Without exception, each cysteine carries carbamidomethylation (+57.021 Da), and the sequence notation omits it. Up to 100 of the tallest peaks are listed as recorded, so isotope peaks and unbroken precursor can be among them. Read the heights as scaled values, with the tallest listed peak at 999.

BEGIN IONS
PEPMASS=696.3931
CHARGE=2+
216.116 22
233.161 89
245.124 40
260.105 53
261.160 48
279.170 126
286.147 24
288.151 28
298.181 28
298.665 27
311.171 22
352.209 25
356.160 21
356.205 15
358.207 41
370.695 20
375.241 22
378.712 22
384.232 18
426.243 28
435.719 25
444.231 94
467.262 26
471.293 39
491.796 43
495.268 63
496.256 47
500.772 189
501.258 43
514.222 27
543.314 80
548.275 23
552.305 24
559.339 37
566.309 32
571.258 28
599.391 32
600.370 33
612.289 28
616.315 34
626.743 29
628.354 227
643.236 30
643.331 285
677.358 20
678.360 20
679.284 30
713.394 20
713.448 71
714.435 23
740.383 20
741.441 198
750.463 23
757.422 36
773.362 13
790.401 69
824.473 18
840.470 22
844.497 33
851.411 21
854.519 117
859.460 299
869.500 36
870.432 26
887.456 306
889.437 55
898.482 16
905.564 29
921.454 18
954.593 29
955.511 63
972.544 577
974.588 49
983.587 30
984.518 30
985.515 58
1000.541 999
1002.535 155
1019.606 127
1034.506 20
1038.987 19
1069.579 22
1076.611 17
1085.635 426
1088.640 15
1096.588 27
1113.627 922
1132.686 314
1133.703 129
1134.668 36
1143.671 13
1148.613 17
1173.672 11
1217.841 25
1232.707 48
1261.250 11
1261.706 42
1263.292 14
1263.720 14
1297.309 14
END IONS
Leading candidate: MQLNRPFLIFI [0.99]
Mods: none; Formula: C67H106N16O14S; Calculated mass: 1390.7795 Da; Precursor mass error: -5.6 ppm; Cleavages seen: 8 of 10; Protein: Alpha-1-antitrypsin 1-6 (Serpina1f, Q9DCQ7); Protein's organism: Mus musculus; Precursor neutral mass: 1390.772 Da; Specificity: one end was not made by the enzyme; Order taken from the database: M1-Q2, F10-I11
Peak identities:
- y(2), 279.170
- y(7), 905.564
- y(8), 1019.606
- y(9), 1132.686
- b(2), 260.105
- b(5), 643.331
- b(6), 740.383
- b(6)++, 370.695
- b(7), 887.456
- b(7)++, 444.231
- b(8), 1000.541
- b(8)++, 500.772
- b(9), 1113.627
- y(2)-H2O, 261.160
- b(3)-NH3, 356.160
- b(7)-NH3, 870.432
- b(7)-NH3++, 435.719
- b(9)-NH3, 1096.588
- a(7), 859.460
- a(8), 972.544
- a(9), 1085.635
- int PFLI, 471.293

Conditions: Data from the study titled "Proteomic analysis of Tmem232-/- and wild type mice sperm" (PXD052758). Origin (species): Mus musculus. Recorded for this sample: material: sperm from caudal epididymis; time: 8 weeks old; multiplexed genotypes: Tmem232 knockout and wild type. enzyme=trypsin. The mass spectrometer was timsTOF Pro. The peak lists were processed by MaxQuant, which moves fragments of known charge to their 1+ m/z.